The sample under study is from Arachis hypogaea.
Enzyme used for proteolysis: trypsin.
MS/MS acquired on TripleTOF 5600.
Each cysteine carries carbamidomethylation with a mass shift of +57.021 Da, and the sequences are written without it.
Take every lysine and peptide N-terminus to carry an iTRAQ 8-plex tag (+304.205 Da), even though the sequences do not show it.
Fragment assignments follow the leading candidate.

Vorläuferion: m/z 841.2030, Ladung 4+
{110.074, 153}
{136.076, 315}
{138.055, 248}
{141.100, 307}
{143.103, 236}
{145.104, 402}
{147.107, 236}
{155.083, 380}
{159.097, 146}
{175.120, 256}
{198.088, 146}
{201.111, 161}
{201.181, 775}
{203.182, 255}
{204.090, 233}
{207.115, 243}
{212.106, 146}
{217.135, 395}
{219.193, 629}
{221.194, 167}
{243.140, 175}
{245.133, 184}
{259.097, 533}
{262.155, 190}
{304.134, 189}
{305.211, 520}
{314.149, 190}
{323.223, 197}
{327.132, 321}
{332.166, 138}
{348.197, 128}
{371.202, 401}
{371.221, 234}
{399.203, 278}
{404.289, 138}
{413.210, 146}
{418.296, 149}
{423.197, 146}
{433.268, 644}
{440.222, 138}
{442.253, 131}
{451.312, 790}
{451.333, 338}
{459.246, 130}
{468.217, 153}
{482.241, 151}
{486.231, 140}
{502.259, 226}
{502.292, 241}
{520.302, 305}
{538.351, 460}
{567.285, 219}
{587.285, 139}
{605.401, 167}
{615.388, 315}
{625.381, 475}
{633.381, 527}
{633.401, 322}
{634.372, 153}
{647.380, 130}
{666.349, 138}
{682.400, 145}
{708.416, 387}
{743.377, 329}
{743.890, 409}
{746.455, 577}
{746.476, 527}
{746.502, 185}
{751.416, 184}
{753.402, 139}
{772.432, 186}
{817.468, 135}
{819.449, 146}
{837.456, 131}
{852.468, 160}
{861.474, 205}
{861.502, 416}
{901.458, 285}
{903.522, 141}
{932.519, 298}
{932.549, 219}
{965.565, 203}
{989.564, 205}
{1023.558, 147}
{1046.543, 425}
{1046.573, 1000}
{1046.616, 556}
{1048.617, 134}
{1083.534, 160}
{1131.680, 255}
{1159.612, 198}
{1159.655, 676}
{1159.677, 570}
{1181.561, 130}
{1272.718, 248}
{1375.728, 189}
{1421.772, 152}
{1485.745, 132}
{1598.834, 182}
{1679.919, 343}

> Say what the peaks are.
b8: 1046.573
y1: 451.312
b9: 1159.655
b1: 433.268
b3: 633.381
b4: 746.476
tag ion: 305.211
y3: 625.381
y2: 538.351
b5: 861.502
y4-CH4SO: 708.416
y11 2+: 743.377
b3-H2O: 615.388
b2: 520.302
y5: 901.458
int. PGPF: 399.203
b2-H2O: 502.292
b6: 932.549
b7: 989.564
y4: 772.432
y12: 1598.834
a3: 605.401
y24 2+: 1421.772
y7-CH4SO: 1023.558
int. PGPFS: 486.231
y9 2+: 666.349
y11: 1485.745
y5-CH4SO: 837.456

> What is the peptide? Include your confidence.
QSLIN[Deamidated]AGGIIEQSFLPGPFSVEM[Oxidation]SSK
Confidence in the match: 0.98

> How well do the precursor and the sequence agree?
Calculation gives m/z 841.2007, hence an error of +2.7 ppm.

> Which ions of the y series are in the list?
y1, y2, y3, y4, y5, y9, y11, y12 and y24.

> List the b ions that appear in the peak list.
b1, b2, b3, b4, b5, b6, b7, b8 and b9.